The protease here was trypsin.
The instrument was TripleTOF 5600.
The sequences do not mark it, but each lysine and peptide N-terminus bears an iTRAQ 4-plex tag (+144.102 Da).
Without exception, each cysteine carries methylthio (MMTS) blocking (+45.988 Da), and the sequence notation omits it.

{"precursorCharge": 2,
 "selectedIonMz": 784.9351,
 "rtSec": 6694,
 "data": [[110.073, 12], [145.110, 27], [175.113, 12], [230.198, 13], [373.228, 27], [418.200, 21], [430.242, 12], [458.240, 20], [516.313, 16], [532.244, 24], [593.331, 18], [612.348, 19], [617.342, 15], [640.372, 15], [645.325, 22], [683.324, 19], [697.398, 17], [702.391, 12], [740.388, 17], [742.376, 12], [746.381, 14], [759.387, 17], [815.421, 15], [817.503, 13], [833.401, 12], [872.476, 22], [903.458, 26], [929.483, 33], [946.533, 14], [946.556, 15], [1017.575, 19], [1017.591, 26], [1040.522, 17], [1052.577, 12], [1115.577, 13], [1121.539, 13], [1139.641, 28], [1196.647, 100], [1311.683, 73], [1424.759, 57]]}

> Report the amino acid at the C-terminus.
That is arginine (R).

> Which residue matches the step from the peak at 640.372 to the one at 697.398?
The spacing comes out at 57.026. That corresponds to glycine (G), residue mass 57.021.

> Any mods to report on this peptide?
No.

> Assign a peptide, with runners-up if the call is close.
IDGPLGLNEEVLR (prob. 0.99)

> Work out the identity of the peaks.
516.31 [y(4)]; 759.39 [y(6)]; 872.48 [y(7)]; 929.48 [y(8)]; 1139.64 [y(10)]; 1196.65 [y(11)]; 1311.68 [y(12)]; 430.24 [b(3)]; 640.37 [b(5)]; 697.40 [b(6)]; 742.38 [y(6)-NH3]; 230.20 [a(1)]; 145.11 [intact tag]

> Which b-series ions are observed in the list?
b3, b5 and b6.

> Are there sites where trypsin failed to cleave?
Missed cleavages: none.

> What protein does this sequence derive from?
Cobalamin biosynthesis protein CbiX (DN052_11865, A0A2W1K2S8), residues 98 to 110.